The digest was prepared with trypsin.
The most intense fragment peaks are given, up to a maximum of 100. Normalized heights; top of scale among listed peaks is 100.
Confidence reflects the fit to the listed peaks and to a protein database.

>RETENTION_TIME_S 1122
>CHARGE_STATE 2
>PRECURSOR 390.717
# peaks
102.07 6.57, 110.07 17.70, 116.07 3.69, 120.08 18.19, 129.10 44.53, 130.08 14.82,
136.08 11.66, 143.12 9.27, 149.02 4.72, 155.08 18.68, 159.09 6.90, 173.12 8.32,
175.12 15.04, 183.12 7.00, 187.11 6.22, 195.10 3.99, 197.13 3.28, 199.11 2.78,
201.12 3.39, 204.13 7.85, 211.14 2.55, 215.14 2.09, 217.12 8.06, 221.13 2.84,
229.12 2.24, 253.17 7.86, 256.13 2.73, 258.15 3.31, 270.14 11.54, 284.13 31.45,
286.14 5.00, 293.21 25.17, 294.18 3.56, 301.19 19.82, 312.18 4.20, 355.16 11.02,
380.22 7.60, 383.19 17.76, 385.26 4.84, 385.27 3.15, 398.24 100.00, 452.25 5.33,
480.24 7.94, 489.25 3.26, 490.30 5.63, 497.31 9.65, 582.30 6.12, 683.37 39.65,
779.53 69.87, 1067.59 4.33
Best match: PGEVPPGK
Conf.: firm, 99%
PTMs: none | Calculated mass: 779.4178 Da | Explained intensity: 39% | Termini: one end was not made by the enzyme | Order not fixed by the main ion series: G7-K8
Matched peaks: 398.24 (y4); 683.37 (y7); 301.19 (y3); 155.08 (b2); 383.19 (b4); 497.31 (y5); 480.24 (b5); 204.13 (y2); 187.11 (y2-NH3); 452.25 (a5); 286.14 (internal GEV); 294.18 (internal VPP); 201.12 (internal EV-CO); 197.13 (internal VP); 256.13 (a3); 229.12 (internal EV)